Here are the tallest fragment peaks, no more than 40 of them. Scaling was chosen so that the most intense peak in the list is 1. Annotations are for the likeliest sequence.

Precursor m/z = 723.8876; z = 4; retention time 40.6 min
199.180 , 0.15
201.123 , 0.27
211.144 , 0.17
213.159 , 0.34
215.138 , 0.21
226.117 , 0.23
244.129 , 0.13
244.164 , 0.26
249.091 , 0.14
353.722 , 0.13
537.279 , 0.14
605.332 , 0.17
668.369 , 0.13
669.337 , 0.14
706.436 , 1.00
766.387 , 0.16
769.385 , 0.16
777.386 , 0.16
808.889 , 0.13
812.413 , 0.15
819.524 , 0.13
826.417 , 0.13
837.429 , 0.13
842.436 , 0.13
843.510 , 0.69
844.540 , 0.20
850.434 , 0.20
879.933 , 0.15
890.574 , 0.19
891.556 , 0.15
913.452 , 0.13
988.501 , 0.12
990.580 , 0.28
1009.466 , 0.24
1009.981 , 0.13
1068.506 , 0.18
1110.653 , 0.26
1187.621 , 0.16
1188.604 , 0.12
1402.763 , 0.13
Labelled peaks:
706.436: y6+
353.722: y6++
819.524: y7+ +L
890.574: y8+ +A
1110.653: y10+ +GY
1402.763: y12+ +YE
213.159: b2+ +IV
226.117: int. GVS-H2O
244.129: int. GVS
Possible identities:
* IVLDSGDGVSHTVPIYEGYALPHAILR | 0.60

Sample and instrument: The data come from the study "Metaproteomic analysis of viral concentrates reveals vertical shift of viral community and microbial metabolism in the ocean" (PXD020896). Recorded for this sample: organism: marine metagenome; material: seawater viral concentrate; extract: exoproteins 10 kDa to 0.2 µm, TCA/acetone precipitated. Protein cleavage by trypsin. Spectra were recorded on Q Exactive using HCD fragmentation.